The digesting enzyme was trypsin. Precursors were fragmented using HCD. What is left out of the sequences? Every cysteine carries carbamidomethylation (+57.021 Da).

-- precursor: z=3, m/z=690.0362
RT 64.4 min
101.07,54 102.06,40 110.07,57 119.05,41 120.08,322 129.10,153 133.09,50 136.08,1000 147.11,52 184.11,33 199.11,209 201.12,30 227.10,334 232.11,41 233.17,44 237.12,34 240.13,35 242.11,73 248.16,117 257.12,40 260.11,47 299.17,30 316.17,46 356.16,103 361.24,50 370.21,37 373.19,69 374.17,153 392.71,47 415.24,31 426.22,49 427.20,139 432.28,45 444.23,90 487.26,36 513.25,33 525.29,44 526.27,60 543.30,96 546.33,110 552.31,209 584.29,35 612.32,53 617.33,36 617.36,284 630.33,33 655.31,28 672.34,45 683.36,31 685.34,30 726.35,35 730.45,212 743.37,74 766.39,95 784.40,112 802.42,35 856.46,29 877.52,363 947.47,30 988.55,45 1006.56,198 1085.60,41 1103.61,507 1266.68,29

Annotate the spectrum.
| m/z | ion |
|---|---|
| 147.11 | y1 |
| 248.16 | y2 |
| 361.24 | y3 |
| 432.28 | y4 |
| 546.33 | y5 |
| 617.36 | y6 |
| 730.45 | y7 |
| 877.52 | y8 |
| 1006.56 | y9 |
| 1103.61 | y10 |
| 552.31 | y10^2+ |
| 1266.68 | y11 |
| 260.11 | b2 |
| 373.19 | b3 |
| 444.23 | b4 |
| 543.30 | b5 |
| 630.33 | b6 |
| 802.42 | b8 |
| 129.10 | y1-18 |
| 988.55 | y9-18 |
| 1085.60 | y10-18 |
| 356.16 | b3-17 |
| 426.22 | b4-18 |
| 427.20 | b4-17 |
| 525.29 | b5-18 |
| 526.27 | b5-17 |
| 612.32 | b6-18 |
| 683.36 | b7-18 |
| 784.40 | b8-18 |
| 947.47 | b9-18 |
| 101.07 | a1 |
| 232.11 | a2 |
| 199.11 | int PE-28 |
| 227.10 | int PE |
| 257.12 | int ANA |
| 299.17 | int LAN |
| 316.17 | int MLA |
| 370.21 | int LANA |
| 374.17 | int PEF |
| 415.24 | int MLAV |
| 487.26 | int PEFL |
| 672.34 | int PEFLAN |
| 102.06 | imm. E |
| 120.08 | imm. F |
| 136.08 | imm. Y |

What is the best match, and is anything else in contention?
QMLAVSATYPEFLANALTK (0.99)